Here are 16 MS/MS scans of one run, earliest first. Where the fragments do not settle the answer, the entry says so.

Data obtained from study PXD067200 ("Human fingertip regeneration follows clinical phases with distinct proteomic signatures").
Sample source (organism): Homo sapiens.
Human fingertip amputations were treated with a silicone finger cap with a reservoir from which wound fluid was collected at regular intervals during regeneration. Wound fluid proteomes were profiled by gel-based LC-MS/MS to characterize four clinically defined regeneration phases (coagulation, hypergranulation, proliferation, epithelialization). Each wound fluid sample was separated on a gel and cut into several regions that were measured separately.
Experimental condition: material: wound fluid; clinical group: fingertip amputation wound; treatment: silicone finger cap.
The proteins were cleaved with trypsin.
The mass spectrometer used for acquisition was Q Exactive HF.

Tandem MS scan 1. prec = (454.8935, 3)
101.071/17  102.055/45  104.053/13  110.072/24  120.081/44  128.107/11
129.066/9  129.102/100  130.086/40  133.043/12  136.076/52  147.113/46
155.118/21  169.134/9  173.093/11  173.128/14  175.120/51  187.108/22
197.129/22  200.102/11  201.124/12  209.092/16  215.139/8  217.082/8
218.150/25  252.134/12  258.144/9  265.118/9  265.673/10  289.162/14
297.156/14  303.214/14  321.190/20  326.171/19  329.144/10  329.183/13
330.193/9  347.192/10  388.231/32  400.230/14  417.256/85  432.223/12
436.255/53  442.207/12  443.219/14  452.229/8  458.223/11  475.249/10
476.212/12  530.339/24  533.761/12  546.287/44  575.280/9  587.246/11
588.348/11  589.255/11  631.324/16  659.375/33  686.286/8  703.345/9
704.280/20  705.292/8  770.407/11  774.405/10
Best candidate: no reliable match

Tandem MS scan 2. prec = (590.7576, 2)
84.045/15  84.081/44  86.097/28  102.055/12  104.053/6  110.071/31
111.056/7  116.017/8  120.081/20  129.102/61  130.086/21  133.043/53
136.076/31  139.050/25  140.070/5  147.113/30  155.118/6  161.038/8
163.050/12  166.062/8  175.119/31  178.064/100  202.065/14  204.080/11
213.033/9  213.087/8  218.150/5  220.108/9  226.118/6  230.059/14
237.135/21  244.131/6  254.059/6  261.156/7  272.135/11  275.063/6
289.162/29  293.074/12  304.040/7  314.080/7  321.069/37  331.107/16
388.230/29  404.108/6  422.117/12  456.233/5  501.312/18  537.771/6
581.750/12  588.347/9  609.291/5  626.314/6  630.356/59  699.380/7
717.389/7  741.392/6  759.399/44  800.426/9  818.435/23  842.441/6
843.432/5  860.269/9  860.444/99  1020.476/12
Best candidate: C[Carbamidomethyl]C[Carbamidomethyl]TKPE[Methyl]SER
Estimated confidence: tentative
Next best: C[Carbamidomethyl]C[Carbamidomethyl]TKPESE[Methyl]R (tentative); C[Carbamidomethyl]C[Carbamidomethyl]TK[Methyl]PESER (speculative)
Fragment assignments (first sequence): 175.119 is y1+ | 759.399 is y6+ | 860.444 is y7+ | 1020.476 is y8+ | 321.069 is b2+ | 422.117 is b3+ | 741.392 is y6-H2O+ | 842.441 is y7-H2O+ | 404.108 is b3-H2O+ | 133.043 is a1+ | 293.074 is a2+ | 581.750 is prec-H2O++ | 84.045 is Imm-E-H2O | 84.081 is Imm-K-NH3 | 102.055 is Imm-E

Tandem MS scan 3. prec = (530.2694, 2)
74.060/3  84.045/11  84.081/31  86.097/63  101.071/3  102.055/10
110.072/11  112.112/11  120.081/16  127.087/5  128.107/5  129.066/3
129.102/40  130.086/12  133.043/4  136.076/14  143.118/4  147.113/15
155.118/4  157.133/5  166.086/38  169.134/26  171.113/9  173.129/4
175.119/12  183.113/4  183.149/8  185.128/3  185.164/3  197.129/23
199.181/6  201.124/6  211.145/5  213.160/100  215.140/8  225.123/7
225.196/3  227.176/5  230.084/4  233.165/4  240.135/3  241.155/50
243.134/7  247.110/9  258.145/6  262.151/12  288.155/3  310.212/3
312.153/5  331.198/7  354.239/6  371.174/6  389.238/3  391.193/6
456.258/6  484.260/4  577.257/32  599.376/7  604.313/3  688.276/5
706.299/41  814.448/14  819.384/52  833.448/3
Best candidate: [Delta:H(2)C(2)]-TLLEGEESR
Estimated confidence: fair
Next best: none close
Fragment assignments: 175.119 is y1+ | 262.151 is y2+ | 391.193 is y3+ | 577.257 is y5+ | 706.299 is y6+ | 819.384 is y7+ | 241.155 is b2+ | 354.239 is b3+ | 213.160 is a2+ | 199.181 is int LL-CO | 215.140 is int LE-CO | 225.123 is int LE-H2O | 227.176 is int LL | 243.134 is int LE | 74.060 is Imm-T | 84.045 is Imm-E-H2O | 86.097 is Imm-L/I | 102.055 is Imm-E

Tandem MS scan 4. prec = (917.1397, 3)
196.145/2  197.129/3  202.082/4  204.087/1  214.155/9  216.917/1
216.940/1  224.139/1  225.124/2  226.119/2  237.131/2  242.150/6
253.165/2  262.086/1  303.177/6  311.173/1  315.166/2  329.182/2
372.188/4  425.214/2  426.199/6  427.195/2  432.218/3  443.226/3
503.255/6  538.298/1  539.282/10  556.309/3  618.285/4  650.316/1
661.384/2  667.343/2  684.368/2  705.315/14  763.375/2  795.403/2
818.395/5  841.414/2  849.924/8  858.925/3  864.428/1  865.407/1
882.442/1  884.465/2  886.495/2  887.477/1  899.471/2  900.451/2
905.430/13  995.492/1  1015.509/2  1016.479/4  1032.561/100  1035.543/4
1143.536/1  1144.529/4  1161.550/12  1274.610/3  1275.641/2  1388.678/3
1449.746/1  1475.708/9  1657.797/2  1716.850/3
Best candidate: no peptide assigned

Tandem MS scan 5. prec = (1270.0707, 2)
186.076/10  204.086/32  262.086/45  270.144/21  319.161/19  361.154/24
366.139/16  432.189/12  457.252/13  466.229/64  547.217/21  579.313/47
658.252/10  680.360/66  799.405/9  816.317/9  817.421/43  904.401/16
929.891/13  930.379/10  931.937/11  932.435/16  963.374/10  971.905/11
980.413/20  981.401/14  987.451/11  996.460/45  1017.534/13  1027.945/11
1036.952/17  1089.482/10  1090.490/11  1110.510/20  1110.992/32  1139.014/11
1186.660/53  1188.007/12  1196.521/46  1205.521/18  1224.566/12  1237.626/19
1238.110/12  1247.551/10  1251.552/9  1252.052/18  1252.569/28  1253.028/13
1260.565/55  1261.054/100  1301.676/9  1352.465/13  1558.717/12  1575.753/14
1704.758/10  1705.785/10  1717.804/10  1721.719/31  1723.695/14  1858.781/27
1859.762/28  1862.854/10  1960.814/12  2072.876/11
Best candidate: TC[Carbamidomethyl]VADESAENC[Carbamidomethyl]DK[Trimethyl]SLHTLFGDK
Estimated confidence: good
Next best: none close
Fragment assignments: 319.161 is y3+ | 466.229 is y4+ | 579.313 is y5+ | 680.360 is y6+ | 817.421 is y7+ | 1017.534 is y9+ | 932.435 is y16++ | 262.086 is b2+ | 361.154 is b3+ | 432.189 is b4+ | 547.217 is b5+ | 963.374 is b9+ | 1352.465 is b12+ | 1859.762 is b16+ | 1960.814 is b17+ | 1110.992 is b19++ | 799.405 is y7-H2O+ | 658.252 is b6-H2O+ | 816.317 is b8-H2O+ | 971.905 is b17-H2O++ | 1188.007 is b21-H2O++ | 1261.054 is prec-H2O++

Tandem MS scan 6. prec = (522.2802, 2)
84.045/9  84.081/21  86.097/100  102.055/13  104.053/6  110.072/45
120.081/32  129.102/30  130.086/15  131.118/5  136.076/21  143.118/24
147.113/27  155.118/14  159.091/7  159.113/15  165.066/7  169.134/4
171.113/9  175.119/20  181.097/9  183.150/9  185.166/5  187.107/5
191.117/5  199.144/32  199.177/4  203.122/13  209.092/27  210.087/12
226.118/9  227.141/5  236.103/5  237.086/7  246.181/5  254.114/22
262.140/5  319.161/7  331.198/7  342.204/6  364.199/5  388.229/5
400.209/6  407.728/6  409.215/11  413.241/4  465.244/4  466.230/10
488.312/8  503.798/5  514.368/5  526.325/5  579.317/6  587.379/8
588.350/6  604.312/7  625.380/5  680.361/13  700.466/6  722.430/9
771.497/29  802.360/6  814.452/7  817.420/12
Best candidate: [Delta:H(2)C(2)]-SLHTLFGDK
Estimated confidence: good
Next best: none close
Fragment assignments: 147.113 is y1+ | 262.140 is y2+ | 319.161 is y3+ | 466.230 is y4+ | 579.317 is y5+ | 680.361 is y6+ | 817.420 is y7+ | 409.215 is y7++ | 227.141 is b2+ | 364.199 is b3+ | 465.244 is b4+ | 129.102 is y1-H2O+ | 130.086 is y1-NH3+ | 400.209 is y7-H2O++ | 199.144 is a2+ | 84.081 is Imm-K-NH3 | 86.097 is Imm-L/I | 110.072 is Imm-H | 120.081 is Imm-F

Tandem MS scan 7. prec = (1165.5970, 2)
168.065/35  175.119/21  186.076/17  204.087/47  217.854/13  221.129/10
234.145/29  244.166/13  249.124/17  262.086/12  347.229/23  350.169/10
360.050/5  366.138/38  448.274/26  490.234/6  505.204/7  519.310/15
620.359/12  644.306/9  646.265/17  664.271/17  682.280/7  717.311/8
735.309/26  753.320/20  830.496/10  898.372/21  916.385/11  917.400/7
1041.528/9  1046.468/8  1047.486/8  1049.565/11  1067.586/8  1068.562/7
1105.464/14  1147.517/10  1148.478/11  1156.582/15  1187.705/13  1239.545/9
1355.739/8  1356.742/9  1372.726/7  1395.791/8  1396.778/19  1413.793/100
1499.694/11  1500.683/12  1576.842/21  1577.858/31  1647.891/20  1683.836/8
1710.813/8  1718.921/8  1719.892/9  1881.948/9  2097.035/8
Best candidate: TFTC[Carbamidomethyl]TAAYPESK[Trimethyl]TPLTATLSK
Estimated confidence: good
Next best: none close
Fragment assignments: 234.145 is y2+ | 347.229 is y3+ | 448.274 is y4+ | 519.310 is y5+ | 620.359 is y6+ | 830.496 is y8+ | 1577.858 is y14+ | 1041.528 is y19++ | 249.124 is b2+ | 350.169 is b3+ | 682.280 is b6+ | 753.320 is b7+ | 916.385 is b8+ | 1500.683 is b13+ | 1710.813 is b15+ | 2097.035 is b19+ | 1396.778 is y13-H2O+ | 664.271 is b6-H2O+ | 735.309 is b7-H2O+ | 898.372 is b8-H2O+ | 221.129 is a2+ | 1156.582 is prec-H2O++

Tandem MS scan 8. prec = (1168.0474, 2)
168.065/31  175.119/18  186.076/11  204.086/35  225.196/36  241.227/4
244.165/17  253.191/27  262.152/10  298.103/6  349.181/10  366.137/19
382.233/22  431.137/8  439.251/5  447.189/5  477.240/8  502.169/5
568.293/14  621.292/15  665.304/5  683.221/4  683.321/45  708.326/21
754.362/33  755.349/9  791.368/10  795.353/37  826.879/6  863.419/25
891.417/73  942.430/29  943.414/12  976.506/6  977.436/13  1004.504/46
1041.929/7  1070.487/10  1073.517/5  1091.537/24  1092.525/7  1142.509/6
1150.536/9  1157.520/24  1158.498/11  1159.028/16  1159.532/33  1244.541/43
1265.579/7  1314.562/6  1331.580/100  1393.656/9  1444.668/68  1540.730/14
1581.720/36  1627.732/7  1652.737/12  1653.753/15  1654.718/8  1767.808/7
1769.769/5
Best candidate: [Delta:H(2)C(2)]-LLEGEDAHLSSSQFSSGSQSSR
Estimated confidence: good
Next best: none close
Fragment assignments: 175.119 is y1+ | 262.152 is y2+ | 349.181 is y3+ | 477.240 is y4+ | 621.292 is y6+ | 708.326 is y7+ | 795.353 is y8+ | 942.430 is y9+ | 1070.487 is y10+ | 1157.520 is y11+ | 1244.541 is y12+ | 1331.580 is y13+ | 1444.668 is y14+ | 1581.720 is y15+ | 791.368 is y15++ | 1652.737 is y16+ | 826.879 is y16++ | 1767.808 is y17+ | 977.436 is y19++ | 253.191 is b2+ | 382.233 is b3+ | 439.251 is b4+ | 568.293 is b5+ | 683.321 is b6+ | 754.362 is b7+ | 891.417 is b8+ | 1004.504 is b9+ | 1091.537 is b10+ | 1265.579 is b12+ | 1393.656 is b13+ | 1540.730 is b14+ | 1627.732 is b15+ | 1314.562 is y13-NH3+ | 665.304 is b6-H2O+ | 1073.517 is b10-H2O+ | 225.196 is a2+ | 863.419 is a8+ | 976.506 is a9+ | 1159.028 is prec-H2O++ | 1159.532 is prec-NH3++ | 431.137 is int EGED | 1653.753 is y16+ M+1

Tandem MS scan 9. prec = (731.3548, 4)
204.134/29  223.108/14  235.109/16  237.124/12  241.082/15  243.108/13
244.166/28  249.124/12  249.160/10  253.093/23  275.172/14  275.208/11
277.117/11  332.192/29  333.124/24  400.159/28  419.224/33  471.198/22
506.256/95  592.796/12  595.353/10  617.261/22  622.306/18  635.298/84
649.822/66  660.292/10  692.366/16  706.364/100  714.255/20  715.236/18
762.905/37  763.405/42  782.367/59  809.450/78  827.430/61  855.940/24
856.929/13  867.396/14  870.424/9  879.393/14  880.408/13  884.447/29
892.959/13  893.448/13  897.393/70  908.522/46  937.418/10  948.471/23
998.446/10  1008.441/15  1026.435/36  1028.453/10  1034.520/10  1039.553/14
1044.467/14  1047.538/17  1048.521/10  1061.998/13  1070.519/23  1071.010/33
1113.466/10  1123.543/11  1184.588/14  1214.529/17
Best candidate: LEK[Trimethyl]EIETYHNLLEGGQEDFESSGAGK
Estimated confidence: speculative
Next best: none close
Fragment assignments: 204.134 is y2+ | 275.172 is y3+ | 332.192 is y4+ | 419.224 is y5+ | 506.256 is y6+ | 635.298 is y7+ | 782.367 is y8+ | 897.393 is y9+ | 1026.435 is y10+ | 243.108 is int GGQ

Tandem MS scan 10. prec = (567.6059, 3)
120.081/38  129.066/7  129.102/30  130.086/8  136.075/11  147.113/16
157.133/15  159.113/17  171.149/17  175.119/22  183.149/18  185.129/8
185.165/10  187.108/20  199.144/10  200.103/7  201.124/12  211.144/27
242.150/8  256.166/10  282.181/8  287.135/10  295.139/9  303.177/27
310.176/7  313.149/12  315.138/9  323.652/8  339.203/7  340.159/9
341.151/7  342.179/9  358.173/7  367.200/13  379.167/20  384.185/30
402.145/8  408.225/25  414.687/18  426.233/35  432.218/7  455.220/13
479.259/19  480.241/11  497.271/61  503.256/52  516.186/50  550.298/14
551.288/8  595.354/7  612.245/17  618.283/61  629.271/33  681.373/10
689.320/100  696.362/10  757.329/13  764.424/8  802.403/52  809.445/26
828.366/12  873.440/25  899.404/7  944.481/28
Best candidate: [Acetyl]-QC[Carbamidomethyl]ANLQAAIADAEQR
Estimated confidence: good
Next best: none close
Fragment assignments: 175.119 is y1+ | 303.177 is y2+ | 432.218 is y3+ | 503.256 is y4+ | 618.283 is y5+ | 689.320 is y6+ | 802.403 is y7+ | 873.440 is y8+ | 944.481 is y9+ | 402.145 is b3+ | 516.186 is b4+ | 629.271 is b5+ | 757.329 is b6+ | 828.366 is b7+ | 899.404 is b8+ | 612.245 is b5-NH3+ | 157.133 is int AI-CO | 185.129 is int AI | 200.103 is int QA | 242.150 is int LQ | 256.166 is int AAI

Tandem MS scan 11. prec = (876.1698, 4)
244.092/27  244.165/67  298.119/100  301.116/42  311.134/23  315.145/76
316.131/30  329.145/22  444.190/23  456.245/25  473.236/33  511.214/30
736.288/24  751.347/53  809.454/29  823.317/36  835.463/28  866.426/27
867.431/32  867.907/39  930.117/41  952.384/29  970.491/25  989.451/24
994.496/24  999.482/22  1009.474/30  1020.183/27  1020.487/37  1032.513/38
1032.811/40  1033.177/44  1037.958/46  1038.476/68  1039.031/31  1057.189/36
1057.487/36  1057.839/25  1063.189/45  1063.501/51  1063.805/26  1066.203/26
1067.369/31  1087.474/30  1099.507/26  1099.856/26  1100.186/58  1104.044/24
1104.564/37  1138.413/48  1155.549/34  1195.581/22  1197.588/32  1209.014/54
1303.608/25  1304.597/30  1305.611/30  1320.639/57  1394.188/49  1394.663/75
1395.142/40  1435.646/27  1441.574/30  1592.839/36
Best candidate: no confident match

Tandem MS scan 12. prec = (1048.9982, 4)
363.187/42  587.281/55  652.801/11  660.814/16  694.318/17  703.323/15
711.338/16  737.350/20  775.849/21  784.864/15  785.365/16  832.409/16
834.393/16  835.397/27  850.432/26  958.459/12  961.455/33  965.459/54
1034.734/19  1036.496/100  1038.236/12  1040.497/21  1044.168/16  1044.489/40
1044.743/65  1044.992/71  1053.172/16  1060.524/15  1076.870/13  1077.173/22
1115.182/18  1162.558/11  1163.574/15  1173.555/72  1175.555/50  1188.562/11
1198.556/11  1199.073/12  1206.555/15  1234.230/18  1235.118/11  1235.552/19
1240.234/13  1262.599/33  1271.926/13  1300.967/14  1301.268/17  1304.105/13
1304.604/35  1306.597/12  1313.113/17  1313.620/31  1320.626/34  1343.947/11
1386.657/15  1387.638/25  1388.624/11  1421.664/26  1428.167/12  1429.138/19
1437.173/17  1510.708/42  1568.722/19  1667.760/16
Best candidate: unknown

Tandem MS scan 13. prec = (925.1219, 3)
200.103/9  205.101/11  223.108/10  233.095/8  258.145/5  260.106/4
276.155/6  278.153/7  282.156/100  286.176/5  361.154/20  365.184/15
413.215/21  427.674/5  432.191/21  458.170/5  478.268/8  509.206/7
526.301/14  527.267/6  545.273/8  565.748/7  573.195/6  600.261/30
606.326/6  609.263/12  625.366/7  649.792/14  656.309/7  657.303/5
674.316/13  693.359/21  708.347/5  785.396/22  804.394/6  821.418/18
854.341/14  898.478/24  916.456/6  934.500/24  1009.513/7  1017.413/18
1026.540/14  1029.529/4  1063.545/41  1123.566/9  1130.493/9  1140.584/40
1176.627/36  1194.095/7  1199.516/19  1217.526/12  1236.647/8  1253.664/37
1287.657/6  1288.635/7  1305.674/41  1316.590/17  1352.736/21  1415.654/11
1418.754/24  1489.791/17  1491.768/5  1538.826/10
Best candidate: unassigned

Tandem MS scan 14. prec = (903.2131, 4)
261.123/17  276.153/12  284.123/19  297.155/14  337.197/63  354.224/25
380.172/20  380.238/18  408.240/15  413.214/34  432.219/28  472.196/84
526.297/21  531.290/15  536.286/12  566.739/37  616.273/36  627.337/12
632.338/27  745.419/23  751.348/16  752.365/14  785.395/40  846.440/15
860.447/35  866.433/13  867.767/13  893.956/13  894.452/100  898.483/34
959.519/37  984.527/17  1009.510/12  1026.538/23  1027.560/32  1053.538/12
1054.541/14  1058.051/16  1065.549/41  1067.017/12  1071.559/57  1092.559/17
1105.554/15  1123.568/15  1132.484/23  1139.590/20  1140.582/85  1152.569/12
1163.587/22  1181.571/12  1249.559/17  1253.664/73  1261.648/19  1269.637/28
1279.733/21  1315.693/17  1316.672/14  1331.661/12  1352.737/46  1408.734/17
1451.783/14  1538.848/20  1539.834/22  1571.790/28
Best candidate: GPAAIQK[Acetyl]NYSPYYNTIDDLKDQIVDLTVGNNK
Estimated confidence: tentative
Next best: none close
Fragment assignments: 432.219 is y4+ | 531.290 is y5+ | 632.338 is y6+ | 745.419 is y7+ | 860.447 is y8+ | 959.519 is y9+ | 1315.693 is y12+ | 893.956 is y16++ | 1058.051 is y19++ | 1139.590 is y20++ | 1269.637 is y22++ | 1152.569 is y30+++ | 297.155 is b4+ | 1538.848 is y14-H2O+ | 1539.834 is y14-NH3+ | 1054.541 is b10-H2O+ | 413.214 is int QK[Acetyl]N | 526.297 is int IQK[Acetyl]N | 752.365 is int PYYNTI

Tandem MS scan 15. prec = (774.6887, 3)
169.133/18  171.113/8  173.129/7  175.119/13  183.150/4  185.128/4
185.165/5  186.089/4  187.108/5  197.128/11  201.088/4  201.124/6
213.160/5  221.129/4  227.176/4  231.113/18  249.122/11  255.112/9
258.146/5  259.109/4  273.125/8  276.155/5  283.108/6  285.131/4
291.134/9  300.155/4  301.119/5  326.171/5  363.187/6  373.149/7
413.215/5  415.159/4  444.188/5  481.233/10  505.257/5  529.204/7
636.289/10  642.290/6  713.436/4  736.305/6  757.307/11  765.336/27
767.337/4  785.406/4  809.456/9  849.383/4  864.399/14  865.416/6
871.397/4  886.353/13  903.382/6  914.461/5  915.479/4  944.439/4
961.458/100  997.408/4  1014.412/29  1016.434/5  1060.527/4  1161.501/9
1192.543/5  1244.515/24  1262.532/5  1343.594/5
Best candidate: [Acetyl]-DSFHLDEQFTVPVEMMQAR
Estimated confidence: tentative
Next best: none close
Fragment assignments: 175.119 is y1+ | 505.257 is y4+ | 636.289 is y5+ | 765.336 is y6+ | 864.399 is y7+ | 961.458 is y8+ | 481.233 is y8++ | 1060.527 is y9+ | 529.204 is b4+ | 642.290 is b5+ | 757.307 is b6+ | 886.353 is b7+ | 1014.412 is b8+ | 1161.501 is b9+ | 1262.532 is b10+ | 944.439 is y8-NH3+ | 997.408 is b8-NH3+ | 1244.515 is b10-H2O+ | 1343.594 is b11-H2O+ | 169.133 is int VP-CO | 173.129 is int TV-CO | 197.128 is int VP | 201.124 is int TV | 221.129 is int FT-CO | 231.113 is int FT-H2O | 249.122 is int FT | 326.171 is int PVE

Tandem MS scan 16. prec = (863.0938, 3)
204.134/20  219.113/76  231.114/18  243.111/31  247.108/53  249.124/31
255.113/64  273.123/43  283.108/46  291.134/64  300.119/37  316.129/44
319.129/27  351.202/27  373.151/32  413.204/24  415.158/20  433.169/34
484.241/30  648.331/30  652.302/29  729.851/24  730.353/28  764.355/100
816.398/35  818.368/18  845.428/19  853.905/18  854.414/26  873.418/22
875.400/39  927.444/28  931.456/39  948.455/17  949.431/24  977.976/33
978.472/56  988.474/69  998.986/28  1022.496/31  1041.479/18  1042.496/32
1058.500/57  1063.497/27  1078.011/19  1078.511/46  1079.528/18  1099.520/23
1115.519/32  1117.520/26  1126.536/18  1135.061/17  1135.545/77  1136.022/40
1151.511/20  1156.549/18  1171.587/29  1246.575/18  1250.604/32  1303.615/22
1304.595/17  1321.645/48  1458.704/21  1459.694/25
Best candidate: SMGGK[Carbamidomethyl]EDLIWELLNQAQEHFGK
Estimated confidence: tentative
Next best: SMGGKEDLIWE[Carbamidomethyl]LLNQAQEHFGK (speculative)
Fragment assignments (first sequence): 204.134 is y2+ | 351.202 is y3+ | 816.398 is y7+ | 1058.500 is y9+ | 1171.587 is y10+ | 1250.604 is y21++ | 875.400 is b8+ | 988.474 is b9+ | 652.302 is b11++ | 1041.479 is y9-NH3+ | 1156.549 is b10-H2O+